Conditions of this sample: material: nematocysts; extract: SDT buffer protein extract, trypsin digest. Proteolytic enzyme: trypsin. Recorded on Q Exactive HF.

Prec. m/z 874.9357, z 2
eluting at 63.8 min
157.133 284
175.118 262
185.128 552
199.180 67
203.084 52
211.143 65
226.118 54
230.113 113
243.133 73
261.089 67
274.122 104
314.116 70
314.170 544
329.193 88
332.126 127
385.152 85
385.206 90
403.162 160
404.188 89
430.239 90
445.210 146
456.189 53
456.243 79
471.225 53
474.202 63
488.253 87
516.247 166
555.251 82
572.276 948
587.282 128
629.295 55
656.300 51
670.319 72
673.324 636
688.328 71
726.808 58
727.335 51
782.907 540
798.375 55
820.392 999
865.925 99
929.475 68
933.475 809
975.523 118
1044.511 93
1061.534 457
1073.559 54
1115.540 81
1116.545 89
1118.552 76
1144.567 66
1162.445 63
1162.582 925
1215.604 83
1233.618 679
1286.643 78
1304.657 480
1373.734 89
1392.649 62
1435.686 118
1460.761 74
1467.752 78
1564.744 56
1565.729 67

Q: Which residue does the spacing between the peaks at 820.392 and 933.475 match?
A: Observed 113.083, residue mass 113.084, matched to leucine or isoleucine (L/I).

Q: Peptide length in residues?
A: Peptide length = 17 residues.

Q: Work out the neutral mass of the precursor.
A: 1747.857 Da; that is (m/z − 1.00728) times 2.

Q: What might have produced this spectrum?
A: ALEMAATQLFTPAGGDR (confident, 99%)

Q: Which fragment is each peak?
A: a_2 157.133; y_1 175.118; b_2 185.128; MA internal 203.084; PAG internal 226.118; TQ internal 230.113; LE internal 243.133; EM internal 261.089; MAA internal 274.122; EMA-H2O internal 314.116; b_3 314.170; EMA internal 332.126; EMAA internal 403.162; y_4 404.188; b_4 445.210; a_5 488.253; b_5 516.247; y_6-NH3 555.251; y_6 572.276; b_6 587.282; y_7-NH3 656.300; b_7-H2O 670.319; y_7 673.324; b_7 688.328; b_8-H2O 798.375; y_8 820.392; parent-H2O 2+ 865.925; b_9 929.475; y_9 933.475; y_10-NH3 1044.511; y_10 1061.534; y_11-H2O 1144.567; y_11 1162.582; y_12-H2O 1215.604; y_12 1233.618; y_13-H2O 1286.643; y_13 1304.657; y_14 1435.686; y_15 1564.744

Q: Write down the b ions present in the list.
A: b2, b3, b4, b5, b6, b7 and b9.

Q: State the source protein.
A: Uncharacterized protein LOC116298543 (LOC116298543, A0A6P8ICS9, Actinia tenebrosa), residues 391 to 407.